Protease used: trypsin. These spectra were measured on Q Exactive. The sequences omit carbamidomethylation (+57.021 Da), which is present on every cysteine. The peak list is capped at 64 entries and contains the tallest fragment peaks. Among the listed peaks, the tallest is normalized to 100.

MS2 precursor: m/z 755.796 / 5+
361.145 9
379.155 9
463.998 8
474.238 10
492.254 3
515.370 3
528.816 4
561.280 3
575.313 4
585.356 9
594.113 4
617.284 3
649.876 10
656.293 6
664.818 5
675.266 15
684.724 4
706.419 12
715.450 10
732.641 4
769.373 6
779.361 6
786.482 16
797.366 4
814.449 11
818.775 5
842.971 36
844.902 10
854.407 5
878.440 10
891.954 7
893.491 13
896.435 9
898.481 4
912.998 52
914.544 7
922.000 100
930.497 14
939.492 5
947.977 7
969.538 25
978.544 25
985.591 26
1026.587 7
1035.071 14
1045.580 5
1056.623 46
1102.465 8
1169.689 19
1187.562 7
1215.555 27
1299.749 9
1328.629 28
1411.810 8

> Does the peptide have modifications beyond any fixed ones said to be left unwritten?
No modifications to list.

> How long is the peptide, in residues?
Residues: 37.

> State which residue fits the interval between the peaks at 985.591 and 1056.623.
The gap amounts to 71.032; the matching residue is alanine (A) at residue mass 71.037.

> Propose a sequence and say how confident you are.
GGYTISDDSSGNKPDVILIGTGSELEIAAQAAEVLRK
Match confidence: confident, 99%
Competing matches: none found

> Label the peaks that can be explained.
ion	m/z
y4	515.370
y6	715.450
y7	786.482
y8	914.544
y9	985.591
y10	1056.623
y10++	528.816
y11	1169.689
y11++	585.356
y12++	649.876
y13	1411.810
y13++	706.419
y15++	814.449
y16++	842.971
y17++	893.491
y18++	922.000
y19++	978.544
y20++	1035.071
b4	379.155
b5	492.254
b16++	797.366
y18-H2O++	912.998
y19-H2O++	969.538
y20-NH3++	1026.587
b4-H2O	361.145
b5-H2O	474.238
b17-H2O++	844.902

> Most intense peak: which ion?
It is y18++ at m/z 922.000: the last 18 residues (GTGSELEIAAQAAEVLRK), charge 2+.

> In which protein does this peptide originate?
Transketolase-1, chloroplastic (TKL-1, Q8RWV0), residues 615 to 651 (not unique: other genes encoding it, 1).

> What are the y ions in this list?
y4, y6, y7, y8, y9, y10, y11, y12, y13, y15, y16, y17, y18, y19 and y20.